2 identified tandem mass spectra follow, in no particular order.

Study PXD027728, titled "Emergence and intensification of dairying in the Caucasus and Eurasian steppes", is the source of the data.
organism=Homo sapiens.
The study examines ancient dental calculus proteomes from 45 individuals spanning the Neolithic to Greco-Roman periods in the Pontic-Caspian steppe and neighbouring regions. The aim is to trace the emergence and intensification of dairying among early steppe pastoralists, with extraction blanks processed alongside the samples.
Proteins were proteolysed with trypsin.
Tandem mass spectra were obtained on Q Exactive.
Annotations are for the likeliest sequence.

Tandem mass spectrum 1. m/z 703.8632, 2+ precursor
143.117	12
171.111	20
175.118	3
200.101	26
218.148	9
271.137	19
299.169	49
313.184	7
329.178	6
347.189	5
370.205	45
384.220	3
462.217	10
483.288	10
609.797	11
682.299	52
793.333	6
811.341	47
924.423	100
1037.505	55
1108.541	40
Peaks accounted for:
y1: 175.118
b2: 200.101
b3: 299.169
b4: 370.205
b5: 483.288
y7-H2O: 793.333
ID: QAVAIIFTDDSAR, 90%

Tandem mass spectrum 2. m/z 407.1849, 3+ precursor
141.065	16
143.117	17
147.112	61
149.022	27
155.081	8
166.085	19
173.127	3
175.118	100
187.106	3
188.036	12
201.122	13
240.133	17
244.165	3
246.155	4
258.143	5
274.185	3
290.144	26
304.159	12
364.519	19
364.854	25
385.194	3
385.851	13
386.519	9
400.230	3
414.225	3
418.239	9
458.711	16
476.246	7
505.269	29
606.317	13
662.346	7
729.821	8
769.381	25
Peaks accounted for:
b2-CH4SO: 141.065
y1: 175.118
b3-CH4SO: 240.133
y2: 290.144
y6^2+: 385.194
prec-CH4SO^3+: 385.851
y3-H2O: 400.230
y3: 418.239
y7^2+: 458.711
y4: 505.269
y5: 606.317
y6: 769.381
ID: GM[Oxidation]VM[Oxidation]YTSKDR, 99%